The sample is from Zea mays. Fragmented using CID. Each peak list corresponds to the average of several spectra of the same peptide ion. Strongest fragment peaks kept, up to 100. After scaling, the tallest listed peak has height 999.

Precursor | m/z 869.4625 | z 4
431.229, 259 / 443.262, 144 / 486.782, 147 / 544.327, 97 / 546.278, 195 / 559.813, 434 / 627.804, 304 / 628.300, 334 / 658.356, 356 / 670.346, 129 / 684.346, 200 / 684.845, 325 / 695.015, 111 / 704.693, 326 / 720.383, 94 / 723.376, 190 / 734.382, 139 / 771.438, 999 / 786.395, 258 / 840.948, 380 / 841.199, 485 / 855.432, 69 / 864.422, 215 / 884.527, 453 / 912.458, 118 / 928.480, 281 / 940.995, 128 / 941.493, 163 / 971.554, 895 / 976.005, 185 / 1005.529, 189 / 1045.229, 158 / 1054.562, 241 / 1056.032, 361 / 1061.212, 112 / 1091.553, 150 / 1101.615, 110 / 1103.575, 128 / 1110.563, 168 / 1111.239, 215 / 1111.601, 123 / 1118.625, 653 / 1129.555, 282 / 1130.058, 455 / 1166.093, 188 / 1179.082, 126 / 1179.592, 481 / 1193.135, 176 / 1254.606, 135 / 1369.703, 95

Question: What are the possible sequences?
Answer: DPEGLRIFYYLVQDLKC[Carbamidomethyl]FVFSLINLHFK - almost certain

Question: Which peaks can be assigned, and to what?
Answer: 771.438 is y6; 971.554 is y8; 1118.625 is y9; 1130.058 is b18^2+ isotope; 884.527 is y7; 559.813 is y9^2+; 1056.032 is b17^2+; 658.356 is y5; 628.300 is b10^2+ isotope; 684.845 is b11^2+ isotope; 627.804 is b10^2+; 1129.555 is b18^2+; 928.480 is b8; 431.229 is y3; 786.395 is b19^3+; 1054.562 is y17^2+; 864.422 is b21^3+; 684.346 is b11^2+; 546.278 is b9^2+; 976.005 is b16^2+; 941.493 is y15^2+ isotope; 1045.229 is y25^3+; 1091.553 is b9; 1254.606 is b10; 670.346 is y16^3+; 940.995 is y15^2+; 1179.082 is b19^2+; 1061.212 is b26^3+; 1101.615 is y9-NH3; 544.327 is y4; 855.432 is b14^2+

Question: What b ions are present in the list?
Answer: b8, b9, b10, b11, b14, b16, b17, b18, b19, b21 and b26.

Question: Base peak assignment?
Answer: m/z 771.438 is labelled y6, which refers to the last 6 residues (INLHFK), charge 1+.

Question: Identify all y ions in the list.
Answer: y3, y4, y5, y6, y7, y8, y9, y15, y16, y17 and y25.

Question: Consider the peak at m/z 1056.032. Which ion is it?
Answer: At m/z 1056.032: b17^2+, corresponding to the first 17 residues (DPEGLRIFYYLVQDLKC), charge 2+.